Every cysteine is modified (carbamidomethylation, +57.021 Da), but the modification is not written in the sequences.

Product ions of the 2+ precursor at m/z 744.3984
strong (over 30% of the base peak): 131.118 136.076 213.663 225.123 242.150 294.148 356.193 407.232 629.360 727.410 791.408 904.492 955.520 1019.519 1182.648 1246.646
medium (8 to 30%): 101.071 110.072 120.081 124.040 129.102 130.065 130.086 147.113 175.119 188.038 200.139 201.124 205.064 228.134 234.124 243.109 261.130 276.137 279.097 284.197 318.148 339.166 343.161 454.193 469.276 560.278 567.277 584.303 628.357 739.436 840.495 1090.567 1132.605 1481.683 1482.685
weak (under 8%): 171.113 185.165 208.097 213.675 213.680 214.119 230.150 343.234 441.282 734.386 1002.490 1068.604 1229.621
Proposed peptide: LQNLDIGNNVIM[+15.9949]K (confidence 50%); alternatively LQNIDIGNNVIM[+15.9949]K (confidence 50%)
Neutral mass: 1486.782 Da
Identified fragments (first sequence): 101.071 [imm. Q] | 129.102 [y1-18] | 130.086 [y1-17] | 147.113 [y1] | 171.113 [int. IG] | 200.139 [int. NL-28] | 214.119 [int. NV] | 225.123 [b2-17] | 228.134 [int. NL] | 230.150 [y2-64] | 242.150 [b2] | 243.109 [int. QN] | 276.137 [y2-18] | 294.148 [y2] | 339.166 [b3-17] | 343.161 [int. NLD] | 343.234 [y3-64] | 356.193 [b3] | 407.232 [y3] | 441.282 [a4] | 469.276 [b4] | 567.277 [b5-17] | 584.303 [b5] | 727.410 [y7-64] | 734.386 [y6] | 791.408 [y7] | 840.495 [y8-64] | 904.492 [y8] | 955.520 [y9-64] | 1002.490 [y9-17] | 1019.519 [y9] | 1068.604 [y10-64] | 1132.605 [y10] | 1182.648 [y11-64] | 1229.621 [y11-17] | 1246.646 [y11]

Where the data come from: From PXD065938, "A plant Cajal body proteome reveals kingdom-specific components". The sample comes from Nicotiana benthamiana. Experimental condition: material: leaf; extract: streptavidin-enriched biotinylated proteins; treatment: biotin labelling; method: Q Exactive HF, top7; pooled peak list. Enzyme used for proteolysis: trypsin. The software merged each recognised isotope cluster into one peak at charge 1.